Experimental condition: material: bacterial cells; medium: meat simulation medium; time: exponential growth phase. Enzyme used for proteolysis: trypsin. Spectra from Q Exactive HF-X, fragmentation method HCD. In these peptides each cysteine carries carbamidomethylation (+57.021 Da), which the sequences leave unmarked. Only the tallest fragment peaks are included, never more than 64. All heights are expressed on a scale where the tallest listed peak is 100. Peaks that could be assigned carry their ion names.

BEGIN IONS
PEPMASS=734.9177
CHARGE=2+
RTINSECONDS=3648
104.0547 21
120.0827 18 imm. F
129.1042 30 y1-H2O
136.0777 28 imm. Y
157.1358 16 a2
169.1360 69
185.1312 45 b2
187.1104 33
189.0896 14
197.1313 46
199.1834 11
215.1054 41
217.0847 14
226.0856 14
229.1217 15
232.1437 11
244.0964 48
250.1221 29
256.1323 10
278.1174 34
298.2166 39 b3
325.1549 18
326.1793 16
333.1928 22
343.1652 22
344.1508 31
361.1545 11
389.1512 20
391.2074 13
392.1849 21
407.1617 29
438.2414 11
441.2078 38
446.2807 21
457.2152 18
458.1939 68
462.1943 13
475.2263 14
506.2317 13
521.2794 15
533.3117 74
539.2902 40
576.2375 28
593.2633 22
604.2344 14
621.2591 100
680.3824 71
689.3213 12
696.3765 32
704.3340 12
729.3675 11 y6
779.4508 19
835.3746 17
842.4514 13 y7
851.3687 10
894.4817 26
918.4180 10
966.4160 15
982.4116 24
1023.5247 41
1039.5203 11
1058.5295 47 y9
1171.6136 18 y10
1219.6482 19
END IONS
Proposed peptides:
1. LALLSELNFTGYK (highly likely, 90%)
PTMs: none
Matched intensity: 16%
Bonds covered: 5 of 12
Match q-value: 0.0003
Stretches of unproven order: L1-A2, S5-E6, N8-K13